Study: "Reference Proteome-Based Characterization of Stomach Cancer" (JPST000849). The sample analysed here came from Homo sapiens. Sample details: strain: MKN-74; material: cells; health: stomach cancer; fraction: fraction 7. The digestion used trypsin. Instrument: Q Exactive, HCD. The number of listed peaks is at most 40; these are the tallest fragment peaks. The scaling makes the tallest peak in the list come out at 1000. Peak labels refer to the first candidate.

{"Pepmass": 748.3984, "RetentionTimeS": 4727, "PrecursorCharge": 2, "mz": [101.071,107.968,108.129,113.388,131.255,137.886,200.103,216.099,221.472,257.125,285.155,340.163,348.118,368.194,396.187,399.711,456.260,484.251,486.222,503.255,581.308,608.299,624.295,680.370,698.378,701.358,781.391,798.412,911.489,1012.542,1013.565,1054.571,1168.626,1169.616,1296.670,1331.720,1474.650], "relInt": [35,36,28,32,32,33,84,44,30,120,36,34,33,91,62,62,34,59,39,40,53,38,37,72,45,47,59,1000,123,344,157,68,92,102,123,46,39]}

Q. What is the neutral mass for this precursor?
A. 1494.782 Da = 2 × (m/z − 1.00728).

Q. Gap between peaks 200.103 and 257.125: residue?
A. Here the gap is 57.022, a match for glycine (G) with its residue mass of 57.021.

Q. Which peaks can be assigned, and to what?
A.
m/z 101.071: imm Q
m/z 200.103: b2
m/z 257.125: b3
m/z 285.155: int(GAGV)
m/z 399.711: y8^2+
m/z 456.260: y9^2+
m/z 484.251: b6
m/z 486.222: y5-NH3
m/z 503.255: y5
m/z 680.370: b8-H2O
m/z 698.378: b8
m/z 701.358: y7
m/z 781.391: y8-NH3
m/z 798.412: y8
m/z 911.489: y9
m/z 1012.542: y10
m/z 1168.626: y12
m/z 1296.670: y14

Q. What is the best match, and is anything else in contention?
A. AQGAGVTLPPTPSGSR (prob. 0.99)